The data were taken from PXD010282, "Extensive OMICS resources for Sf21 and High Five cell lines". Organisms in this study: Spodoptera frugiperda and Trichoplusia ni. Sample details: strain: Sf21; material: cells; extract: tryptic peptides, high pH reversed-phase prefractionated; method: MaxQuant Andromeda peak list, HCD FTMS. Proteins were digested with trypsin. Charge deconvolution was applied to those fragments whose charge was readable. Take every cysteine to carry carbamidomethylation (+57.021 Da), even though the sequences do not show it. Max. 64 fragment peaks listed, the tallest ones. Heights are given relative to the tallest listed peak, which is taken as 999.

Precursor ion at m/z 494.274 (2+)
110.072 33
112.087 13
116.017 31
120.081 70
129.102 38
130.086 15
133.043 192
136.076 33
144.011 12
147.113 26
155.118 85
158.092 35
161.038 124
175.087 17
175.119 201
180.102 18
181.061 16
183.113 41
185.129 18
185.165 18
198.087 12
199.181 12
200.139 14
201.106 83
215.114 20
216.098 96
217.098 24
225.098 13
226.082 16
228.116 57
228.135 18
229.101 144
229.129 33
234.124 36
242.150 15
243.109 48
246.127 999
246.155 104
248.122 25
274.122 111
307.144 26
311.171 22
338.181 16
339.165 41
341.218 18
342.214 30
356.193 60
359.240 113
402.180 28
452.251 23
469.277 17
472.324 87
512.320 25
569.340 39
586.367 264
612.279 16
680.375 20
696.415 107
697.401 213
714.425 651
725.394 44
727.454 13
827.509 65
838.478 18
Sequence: CIQNLLAR
Estimated probability: 0.99
Modified residues: only the fixed ones
Theoretical neutral mass: 986.5331 Da
Intensity explained: 70%
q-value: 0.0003
Neutral mass: 986.533 Da
Stretches of unproven order: none
Peak labels:
ion	m/z
imm(R-NH3)	112.09
a1	133.04
y1-NH3	158.09
y1	175.12
internal-LA	185.13
internal-NL-CO	200.14
internal-QN-CO	215.11
internal-NL	228.14
y2-NH3	229.13
internal-IQ	242.15
internal-QN	243.11
a2	246.13
y2	246.16
b2	274.12
internal-NLL	341.22
y3-NH3	342.21
internal-IQN	356.19
y3	359.24
b3	402.18
internal-IQNL	469.28
y4	472.32
y5-NH3	569.34
y5	586.37
b5-NH3	612.28
y6-NH3	697.40
y6	714.43
y7	827.51